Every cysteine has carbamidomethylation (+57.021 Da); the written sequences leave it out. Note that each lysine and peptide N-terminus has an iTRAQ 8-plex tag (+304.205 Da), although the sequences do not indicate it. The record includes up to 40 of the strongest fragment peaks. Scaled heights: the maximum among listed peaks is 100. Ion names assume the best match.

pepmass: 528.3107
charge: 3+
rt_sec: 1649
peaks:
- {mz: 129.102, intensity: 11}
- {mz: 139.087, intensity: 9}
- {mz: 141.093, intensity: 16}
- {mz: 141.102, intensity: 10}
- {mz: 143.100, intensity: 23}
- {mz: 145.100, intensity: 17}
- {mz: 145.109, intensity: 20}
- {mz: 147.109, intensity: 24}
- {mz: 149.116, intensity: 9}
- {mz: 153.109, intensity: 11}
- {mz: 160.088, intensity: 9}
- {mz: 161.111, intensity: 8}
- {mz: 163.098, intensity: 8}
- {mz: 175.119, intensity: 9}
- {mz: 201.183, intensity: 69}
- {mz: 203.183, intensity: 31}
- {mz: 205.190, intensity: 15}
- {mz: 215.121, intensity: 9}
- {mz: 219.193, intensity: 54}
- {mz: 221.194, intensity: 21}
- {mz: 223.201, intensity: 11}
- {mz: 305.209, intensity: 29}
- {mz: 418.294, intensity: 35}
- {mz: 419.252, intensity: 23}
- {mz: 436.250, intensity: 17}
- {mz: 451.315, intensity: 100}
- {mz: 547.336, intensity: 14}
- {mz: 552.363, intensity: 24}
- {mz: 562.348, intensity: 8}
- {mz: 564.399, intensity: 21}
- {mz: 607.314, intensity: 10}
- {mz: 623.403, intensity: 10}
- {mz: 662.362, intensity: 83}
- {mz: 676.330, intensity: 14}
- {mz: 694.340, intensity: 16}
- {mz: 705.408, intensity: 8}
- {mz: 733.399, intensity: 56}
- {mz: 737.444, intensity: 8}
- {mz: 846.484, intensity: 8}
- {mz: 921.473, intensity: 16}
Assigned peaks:
  305.209 cleaved tag
  418.294 b1
  451.315 y1
  547.336 b2
  552.363 y2
  623.403 y3
  662.362 b3
  705.408 a4
  733.399 b4
  737.444 y4
  846.484 b5
Matches:
1) IEDALNATK	0.50
2) LEDAINATK	0.50
Neutral mass: 1581.910 Da

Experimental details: Sample: Microcystis aeruginosa. Experimental condition: strain: FACHB-905; material: cells; medium: BG-11 with varied phosphorus; time: 7 days; mixed conditions: phosphorus 5.4 mg/L (2 replicates), 0.054 mg/L (3 replicates), 0 mg/L (3 replicates); fraction: SCX fraction 7. Peptides were generated by digestion with trypsin. Setup: Q Exactive HF, HCD.